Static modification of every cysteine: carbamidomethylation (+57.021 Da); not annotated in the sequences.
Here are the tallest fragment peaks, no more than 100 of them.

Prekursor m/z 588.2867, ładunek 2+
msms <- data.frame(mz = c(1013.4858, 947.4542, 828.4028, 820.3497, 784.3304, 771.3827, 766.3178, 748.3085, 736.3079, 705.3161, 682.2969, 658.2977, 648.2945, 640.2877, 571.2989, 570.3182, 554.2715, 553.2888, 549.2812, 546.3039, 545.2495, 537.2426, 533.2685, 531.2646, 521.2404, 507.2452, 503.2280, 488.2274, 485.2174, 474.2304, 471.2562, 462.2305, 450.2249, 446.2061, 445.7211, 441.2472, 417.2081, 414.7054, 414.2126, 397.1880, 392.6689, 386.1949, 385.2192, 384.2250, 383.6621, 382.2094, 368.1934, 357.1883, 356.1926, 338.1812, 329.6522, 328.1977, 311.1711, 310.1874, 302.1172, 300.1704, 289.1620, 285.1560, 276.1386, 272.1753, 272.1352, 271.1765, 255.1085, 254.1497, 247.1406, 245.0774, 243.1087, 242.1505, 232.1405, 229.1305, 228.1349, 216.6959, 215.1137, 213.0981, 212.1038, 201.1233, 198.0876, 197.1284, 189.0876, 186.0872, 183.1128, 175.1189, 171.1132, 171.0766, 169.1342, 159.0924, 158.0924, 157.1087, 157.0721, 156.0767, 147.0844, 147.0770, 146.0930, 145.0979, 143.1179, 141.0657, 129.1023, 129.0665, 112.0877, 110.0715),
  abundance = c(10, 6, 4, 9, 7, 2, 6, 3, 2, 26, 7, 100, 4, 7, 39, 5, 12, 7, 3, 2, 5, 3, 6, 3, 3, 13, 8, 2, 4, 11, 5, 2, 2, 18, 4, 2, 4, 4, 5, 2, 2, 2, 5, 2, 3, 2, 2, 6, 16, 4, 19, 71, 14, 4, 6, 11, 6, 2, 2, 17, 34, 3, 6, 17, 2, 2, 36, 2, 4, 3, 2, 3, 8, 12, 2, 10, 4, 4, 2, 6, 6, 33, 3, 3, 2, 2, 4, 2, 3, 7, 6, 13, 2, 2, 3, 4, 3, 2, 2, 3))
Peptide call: DIK(gg)GDATEGR
Assignment confidence: fairly confident, 90%
Mods: a diglycine remnant of ubiquitin on K3
Error: +0.9 ppm
Matched intensity: 15%
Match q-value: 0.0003
Protein match: Bifunctional lycopene cyclase/phytoene synthase (crtYB, Q7Z859)
Location: 528-537
Neutral mass: 1174.559 Da
Residues the ladder does not order: D1-I2, T7-E8
Assignments: 175.1189 y(1) | 232.1405 y(2) | 462.2305 y(4) | 533.2685 y(5) | 648.2945 y(6) | 705.3161 y(7) | 947.4542 y(8) | 474.2304 y(8)++ | 471.2562 b(3) | 157.1087 y(1)-H2O | 158.0924 y(1)-NH3 | 215.1137 y(2)-NH3 | 201.1233 a(2) | 112.0877 immonium R-NH3

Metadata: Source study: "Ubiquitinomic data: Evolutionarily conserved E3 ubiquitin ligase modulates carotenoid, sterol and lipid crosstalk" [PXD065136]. Sampled organism(s): Phaffia rhodozyma. Experimental condition: strain: CBS 6938; material: cells; time: 12 h culture; extract: K-ε-GG ubiquitin remnant peptide enrichment. Proteins were subjected to digestion with trypsin. Acquired on Q Exactive HF-X with HCD.